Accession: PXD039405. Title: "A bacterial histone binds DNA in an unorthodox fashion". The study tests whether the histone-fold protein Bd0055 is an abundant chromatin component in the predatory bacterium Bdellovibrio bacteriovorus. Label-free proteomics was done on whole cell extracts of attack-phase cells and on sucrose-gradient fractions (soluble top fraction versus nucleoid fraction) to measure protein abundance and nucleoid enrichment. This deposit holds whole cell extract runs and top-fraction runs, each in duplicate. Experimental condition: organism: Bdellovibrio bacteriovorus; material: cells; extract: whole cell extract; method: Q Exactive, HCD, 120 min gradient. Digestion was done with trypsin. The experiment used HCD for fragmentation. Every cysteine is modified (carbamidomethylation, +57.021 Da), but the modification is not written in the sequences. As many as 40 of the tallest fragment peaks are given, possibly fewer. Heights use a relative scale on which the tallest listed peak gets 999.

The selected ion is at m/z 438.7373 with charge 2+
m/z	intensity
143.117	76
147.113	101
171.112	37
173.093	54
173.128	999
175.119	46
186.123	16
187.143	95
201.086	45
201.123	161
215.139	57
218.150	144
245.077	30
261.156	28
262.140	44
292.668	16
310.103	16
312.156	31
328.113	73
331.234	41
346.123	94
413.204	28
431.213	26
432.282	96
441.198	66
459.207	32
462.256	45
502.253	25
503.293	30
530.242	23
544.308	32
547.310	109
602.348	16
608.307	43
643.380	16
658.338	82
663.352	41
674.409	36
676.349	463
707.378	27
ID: SLEDTLAK
Confidence in the match: confident
Mods: none
Chemical formula: C37H65N9O15
Monoisotopic mass: 875.4600 Da
Precursor error: +0.0 ppm
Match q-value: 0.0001
Source protein: RIP metalloprotease RseP (B9G79_00735, A0A1Z3N3Y7)
Position in protein: 266-273
Taxon: Bdellovibrio bacteriovorus
Precursor neutral mass: 875.460 Da
Order not shown by the fragments: S1-L2
Peak labels: 173.128 (a(2)), 676.349 (y(6)), 201.123 (b(2)), 218.150 (y(2)), 547.310 (y(5)), 147.113 (y(1)), 432.282 (y(4)), 187.143 (int(TL-28)), 346.123 (int(EDT)), 658.338 (y(6)-18), 328.113 (int(EDT-18)), 215.139 (int(TL)), 331.234 (y(3)), 459.207 (int(LEDT)), 312.156 (b(3)-18), 245.077 (int(ED))